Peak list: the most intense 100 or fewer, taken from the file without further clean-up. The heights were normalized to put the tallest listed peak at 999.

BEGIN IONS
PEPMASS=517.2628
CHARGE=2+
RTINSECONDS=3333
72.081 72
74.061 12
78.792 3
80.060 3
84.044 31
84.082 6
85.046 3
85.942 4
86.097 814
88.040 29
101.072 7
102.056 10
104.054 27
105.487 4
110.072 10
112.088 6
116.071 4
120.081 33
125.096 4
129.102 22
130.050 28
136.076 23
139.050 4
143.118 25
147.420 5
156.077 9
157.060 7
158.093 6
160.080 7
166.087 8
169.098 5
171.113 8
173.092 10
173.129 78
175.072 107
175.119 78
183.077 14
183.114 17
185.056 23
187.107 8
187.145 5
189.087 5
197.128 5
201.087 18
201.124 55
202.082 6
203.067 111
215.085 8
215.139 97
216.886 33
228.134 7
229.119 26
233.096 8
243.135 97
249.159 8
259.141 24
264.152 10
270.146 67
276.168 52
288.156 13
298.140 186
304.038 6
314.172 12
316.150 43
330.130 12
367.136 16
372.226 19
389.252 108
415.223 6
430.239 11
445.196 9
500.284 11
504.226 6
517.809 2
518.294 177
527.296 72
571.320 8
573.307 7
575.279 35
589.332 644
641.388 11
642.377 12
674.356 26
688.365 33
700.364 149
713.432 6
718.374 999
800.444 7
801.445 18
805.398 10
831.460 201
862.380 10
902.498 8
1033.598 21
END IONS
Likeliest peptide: DSIEAELTR, probability 99%
Modifications: none | Precursor mass error: +2.2 ppm | Matched intensity: 80% | Bond coverage: 6 of 8 | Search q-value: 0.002 | Protein's organism: Homo sapiens | Precursor neutral mass: 1032.511 Da
Interpreted peaks: 175.119 [y1+], 276.168 [y2+], 389.252 [y3+], 589.332 [y5+], 718.374 [y6+], 831.460 [y7+], 203.067 [b2+], 316.150 [b3+], 445.196 [b4+], 158.093 [y1-NH3+], 259.141 [y2-NH3+], 372.226 [y3-NH3+], 500.284 [y4-H2O+], 571.320 [y5-H2O+], 700.364 [y6-H2O+], 185.056 [b2-H2O+], 298.140 [b3-H2O+], 88.040 [a1+], 175.072 [a2+], 288.156 [a3+], 173.092 [int EA-CO], 173.129 [int SI-CO], 183.077 [int EA-H2O], 183.114 [int SI-H2O], 187.145 [int LT-CO], 197.128 [int LT-H2O], 201.087 [int EA], 201.124 [int SI], 215.139 [int LT], 243.135 [int IE], 314.172 [int IEA], 330.130 [int EAE], 74.061 [imm(T)], 84.044 [imm(E-H2O)], 86.097 [imm(L/I)], 102.056 [imm(E)], 112.088 [imm(R-NH3)], 85.046 [imm(E-H2O) 13C]

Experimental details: Sample species: Homo sapiens. Experimental condition: extract: MHC class I immunoprecipitated peptides. Protease: none. The peptides were measured on orbitrap.